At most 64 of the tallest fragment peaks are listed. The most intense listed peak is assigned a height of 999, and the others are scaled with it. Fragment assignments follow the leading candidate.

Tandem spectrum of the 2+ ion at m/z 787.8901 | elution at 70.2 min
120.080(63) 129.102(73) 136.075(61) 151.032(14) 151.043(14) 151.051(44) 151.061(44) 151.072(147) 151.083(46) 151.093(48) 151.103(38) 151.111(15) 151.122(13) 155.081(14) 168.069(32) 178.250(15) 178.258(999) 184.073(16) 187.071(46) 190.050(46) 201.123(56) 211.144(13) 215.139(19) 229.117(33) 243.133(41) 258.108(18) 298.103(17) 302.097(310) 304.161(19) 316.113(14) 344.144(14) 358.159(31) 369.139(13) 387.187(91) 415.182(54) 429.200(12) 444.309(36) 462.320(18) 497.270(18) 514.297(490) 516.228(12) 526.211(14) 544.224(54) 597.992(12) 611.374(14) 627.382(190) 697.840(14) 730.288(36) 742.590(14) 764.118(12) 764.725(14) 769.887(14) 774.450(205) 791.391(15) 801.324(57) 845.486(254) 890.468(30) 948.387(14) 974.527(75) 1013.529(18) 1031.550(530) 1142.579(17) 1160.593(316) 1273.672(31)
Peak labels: 304.16 = y(2) +RE | 514.30 = y(4) +PL | 627.38 = y(5) +L | 774.45 = y(6) +F | 845.49 = y(7) +A | 974.53 = y(8) +E | 1031.55 = y(9) +G | 1160.59 = y(10) +E | 1273.67 = y(11) +L | 187.07 = b(2) +AD | 302.10 = b(3) +D | 415.18 = b(4) +L | 544.22 = b(5) +E | 730.29 = b(7) +GE | 801.32 = b(8) +A | 948.39 = b(9) +F | 497.27 = y(4)-NH3 | 1142.58 = y(10)-H2O | 526.21 = b(5)-H2O | 387.19 = a(4) | 516.23 = a(5) | 201.12 = int. DL-CO | 211.14 = int. LP | 215.14 = int. LE-CO | 229.12 = int. DL | 243.13 = int. LE | 258.11 = int. GEA | 298.10 = int. EGE-H2O | 316.11 = int. EGE | 344.14 = int. DDL | 358.16 = int. DLE | 429.20 = int. LEGE | 120.08 = immonium F
Call: ADDLEGEAFLPLRE
Estimated probability: 0.99
Formula: C69H107N17O25
Calculated monoisotopic mass: 1573.7624 Da
Error: +2.1 ppm
Share of listed intensity explained: 62%
Protein match: Protein unc-13 homolog D (UNC13D, Q70J99)
Residues: 1011-1024
Measured neutral mass: 1573.766 Da

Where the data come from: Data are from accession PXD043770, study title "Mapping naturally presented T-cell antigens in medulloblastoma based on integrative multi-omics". The analysed material came from Homo sapiens. Experimental condition: material: brain tumor tissue; clinical group: medulloblastoma; extract: HLA class II immunoprecipitation (Tü39 and L243). Enzyme field: none; sample not digested. For these measurements the instrument was Orbitrap Fusion Lumos and fragmentation was done by HCD.